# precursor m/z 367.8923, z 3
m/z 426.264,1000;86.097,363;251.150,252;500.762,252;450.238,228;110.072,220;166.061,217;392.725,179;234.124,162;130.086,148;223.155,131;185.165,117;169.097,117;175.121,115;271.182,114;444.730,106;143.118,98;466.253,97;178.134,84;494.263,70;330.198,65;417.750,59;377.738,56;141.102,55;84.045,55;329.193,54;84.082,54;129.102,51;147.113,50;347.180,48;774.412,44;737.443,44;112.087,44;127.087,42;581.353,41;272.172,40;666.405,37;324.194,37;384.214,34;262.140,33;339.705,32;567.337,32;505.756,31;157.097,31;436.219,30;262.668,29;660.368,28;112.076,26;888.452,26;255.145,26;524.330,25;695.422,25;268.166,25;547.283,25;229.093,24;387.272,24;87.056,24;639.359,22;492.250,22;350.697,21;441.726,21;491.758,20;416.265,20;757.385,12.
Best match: LHPAVVRPGR
Conf.: fairly confident, 90%
Share of listed intensity explained: 48%
Backbone bonds with an ion: 5 of 9
Protein match: ATPase (FRAAL2341, Q0RN99)
Precursor neutral mass: 1100.655 Da
Order taken from the database: A4-R7, P8-G9
Fragment ions: 175.121 (y1), 329.193 (y3), 377.738 (y7(2+)), 426.264 (y8(2+)), 330.198 (y9(3+)), 251.150 (b2), 567.337 (y5-NH3), 666.405 (y6-NH3), 737.443 (y7-NH3), 417.750 (y8-NH3(2+)), 223.155 (a2), 141.102 (internal PA-CO), 169.097 (internal PA), 268.166 (internal PAV), 86.097 (immonium L/I), 110.072 (immonium H), 112.087 (immonium R-NH3)

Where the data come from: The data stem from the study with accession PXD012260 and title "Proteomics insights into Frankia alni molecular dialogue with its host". Taxon: Frankia alni ACN14a. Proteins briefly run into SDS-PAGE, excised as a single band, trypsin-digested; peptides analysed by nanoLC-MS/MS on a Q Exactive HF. Conditions of this sample: strain: ACN14a. Peptides were generated by digestion with trypsin.